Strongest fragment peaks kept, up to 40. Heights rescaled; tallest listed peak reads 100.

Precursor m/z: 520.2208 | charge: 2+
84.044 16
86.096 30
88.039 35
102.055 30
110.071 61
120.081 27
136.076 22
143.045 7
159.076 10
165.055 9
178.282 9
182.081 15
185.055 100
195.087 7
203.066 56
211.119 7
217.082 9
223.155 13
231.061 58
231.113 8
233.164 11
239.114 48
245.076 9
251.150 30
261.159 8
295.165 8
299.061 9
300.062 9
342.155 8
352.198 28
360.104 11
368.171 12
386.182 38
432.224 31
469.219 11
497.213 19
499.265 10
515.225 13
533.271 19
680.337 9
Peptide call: DDEFTHLY [almost certain, 99%]
Modifications: none
Elemental formula: C47H62N10O17
Share of listed intensity explained: 74%
Protein match: Calreticulin (CALR, P27797)
Organism: Homo sapiens
Measured neutral mass: 1038.427 Da
Cleavage: one end was not made by the enzyme
Fragment assignments:
84.044 16 <Imm-E-H2O>
86.096 30 <Imm-L/I>
88.039 35 <a1>
102.055 30 <Imm-E>
110.071 61 <Imm-H>
120.081 27 <Imm-F>
136.076 22 <Imm-Y>
143.045 7 <?>
159.076 10 <?>
165.055 9 <?>
178.282 9 <?>
182.081 15 <y1>
185.055 100 <?>
195.087 7 <?>
203.066 56 <a2>
211.119 7 <TH-CO internal>
217.082 9 <DE-CO internal>
223.155 13 <HL-CO internal>
231.061 58 <b2>
231.113 8 <?>
233.164 11 <?>
239.114 48 <TH internal>
245.076 9 <DE internal>
251.150 30 <HL internal>
261.159 8 <?>
295.165 8 <y2>
299.061 9 <?>
300.062 9 <?>
342.155 8 <?>
352.198 28 <THL internal>
360.104 11 <b3>
368.171 12 <FTH-H2O internal>
386.182 38 <FTH internal>
432.224 31 <y3>
469.219 11 <?>
497.213 19 <?>
499.265 10 <FTHL internal>
515.225 13 <EFTH internal>
533.271 19 <y4>
680.337 9 <y5>

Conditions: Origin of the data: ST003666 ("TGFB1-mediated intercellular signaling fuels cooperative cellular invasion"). This one is from Homo sapiens. Sample details: material: conditioned medium; strain: leader subpopulation. The protease used was trypsin. Fragment spectra were generated by HCD and measured on Thermo Orbitrap Fusion Lumos Tribrid.